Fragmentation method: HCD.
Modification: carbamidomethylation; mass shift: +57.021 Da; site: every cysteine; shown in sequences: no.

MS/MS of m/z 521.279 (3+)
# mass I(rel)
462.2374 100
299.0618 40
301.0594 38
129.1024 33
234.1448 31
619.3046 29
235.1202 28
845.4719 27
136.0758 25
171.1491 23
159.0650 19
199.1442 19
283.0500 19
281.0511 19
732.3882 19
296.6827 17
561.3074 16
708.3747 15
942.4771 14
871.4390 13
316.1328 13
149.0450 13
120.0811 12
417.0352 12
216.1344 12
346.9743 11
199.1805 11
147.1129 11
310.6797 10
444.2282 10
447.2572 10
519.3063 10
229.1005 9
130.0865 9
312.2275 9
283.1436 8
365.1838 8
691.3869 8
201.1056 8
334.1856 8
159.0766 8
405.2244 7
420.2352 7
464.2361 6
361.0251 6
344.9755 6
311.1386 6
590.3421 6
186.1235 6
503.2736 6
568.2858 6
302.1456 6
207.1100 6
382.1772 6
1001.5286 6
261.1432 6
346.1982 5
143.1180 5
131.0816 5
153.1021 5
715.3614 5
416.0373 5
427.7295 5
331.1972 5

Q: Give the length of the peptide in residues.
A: 14 amino acid residues.

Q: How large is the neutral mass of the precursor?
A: With 1.00728 as the proton mass, (m/z − 1.00728) × 3 = 1560.815 Da.

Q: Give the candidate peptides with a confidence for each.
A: TGKPHVAYFVPMSK
Probability correct: 99%

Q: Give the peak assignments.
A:
462.2374 y4
129.1024 y1-H2O
234.1448 y2
136.0758 imm Y
561.3074 y5
708.3747 y6
942.4771 y8
871.4390 y7
316.1328 int PMS
120.0811 imm F
216.1344 y2-H2O
147.1129 y1
310.6797 b6++
444.2282 y4-H2O
130.0865 y1-NH3
365.1838 y3
691.3869 b7
334.1856 int PHV
159.0766 b2
405.2244 int PHVA
420.2352 int GKPH
503.2736 b5-H2O
568.2858 int PHVAY
382.1772 int AYF
1001.5286 b9
261.1432 b5++
346.1982 b7++
131.0816 a2
715.3614 int PHVAYF
427.7295 b8++

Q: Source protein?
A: Tyrosine--tRNA ligase, cytoplasmic (YARS1, P54577), residues 45 to 58.

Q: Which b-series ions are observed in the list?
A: b2, b5, b6, b7, b8 and b9.